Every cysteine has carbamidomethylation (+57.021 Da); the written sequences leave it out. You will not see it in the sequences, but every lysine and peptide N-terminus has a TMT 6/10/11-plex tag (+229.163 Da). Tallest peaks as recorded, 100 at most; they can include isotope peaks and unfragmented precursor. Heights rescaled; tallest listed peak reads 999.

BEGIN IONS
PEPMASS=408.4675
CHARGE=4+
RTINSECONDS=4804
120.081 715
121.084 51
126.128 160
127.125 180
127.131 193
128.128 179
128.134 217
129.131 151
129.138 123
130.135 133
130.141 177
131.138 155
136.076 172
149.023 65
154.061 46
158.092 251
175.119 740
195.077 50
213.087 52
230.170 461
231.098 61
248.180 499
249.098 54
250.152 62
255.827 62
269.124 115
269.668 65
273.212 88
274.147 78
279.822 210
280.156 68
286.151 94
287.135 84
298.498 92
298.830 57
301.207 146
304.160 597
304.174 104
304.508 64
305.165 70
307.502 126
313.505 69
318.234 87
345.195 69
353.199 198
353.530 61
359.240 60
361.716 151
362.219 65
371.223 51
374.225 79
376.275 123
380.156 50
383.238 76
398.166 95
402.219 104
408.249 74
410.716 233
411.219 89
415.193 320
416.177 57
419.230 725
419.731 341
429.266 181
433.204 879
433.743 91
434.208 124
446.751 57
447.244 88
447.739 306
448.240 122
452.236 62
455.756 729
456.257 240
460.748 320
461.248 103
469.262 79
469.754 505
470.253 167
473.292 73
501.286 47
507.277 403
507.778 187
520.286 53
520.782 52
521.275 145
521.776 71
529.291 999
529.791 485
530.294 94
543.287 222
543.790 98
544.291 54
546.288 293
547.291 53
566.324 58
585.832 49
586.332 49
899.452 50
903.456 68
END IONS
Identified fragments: 175.119 y1 | 304.160 y2 | 433.204 y3 | 546.288 y4 | 301.207 b1 | 429.266 b2 | 566.324 b3 | 361.716 b4++ | 419.230 b5++ | 279.822 b5+++ | 469.754 b6++ | 313.505 b6+++ | 543.287 b7++ | 158.092 y1-NH3 | 286.151 y2-H2O | 287.135 y2-NH3 | 415.193 y3-H2O | 416.177 y3-NH3 | 353.199 b4-NH3++ | 410.716 b5-NH3++ | 460.748 b6-H2O++ | 273.212 a1 | 544.291 precursor+++ | 120.081 immonium F | 230.170 whole tag | 126.128 reporter ion | 127.125 reporter ion | 127.131 reporter ion | 128.128 reporter ion | 128.134 reporter ion | 129.131 reporter ion | 129.138 reporter ion | 130.135 reporter ion | 130.141 reporter ion | 131.138 reporter ion | 121.084 immonium F isotope | 280.156 b5+++ isotope | 305.165 y2 isotope | 362.219 b4++ isotope | 411.219 b5-NH3++ isotope | 419.731 b5++ isotope | 434.208 y3 isotope | 461.248 b6-H2O++ isotope | 470.253 b6++ isotope | 543.790 b7++ isotope | 547.291 y4 isotope
Best candidate: AQHRDTFIEER, 0.99
Chemical formula: C67[13C]4H112N21[15N]O22 | Precursor error: -1.0 ppm | Bond coverage: 10 of 10 | Protein match: CTTNBP2 N-terminal-like protein (CTTNBP2NL, Q9P2B4) | Protein positions: 34-44 | Species: Homo sapiens | Observed mass: 1629.841 Da

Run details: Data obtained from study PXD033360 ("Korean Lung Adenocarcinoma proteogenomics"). The origin of the sample is Homo sapiens. Conditions of this sample: material: lung tissue; clinical group: never-smoker lung adenocarcinoma without EGFR or ALK alteration; extract: tryptic peptides, high-pH reversed-phase fraction, global proteome; fraction: 15. The protein sample was treated with trypsin for digestion. How were the spectra acquired? On Q Exactive, using HCD.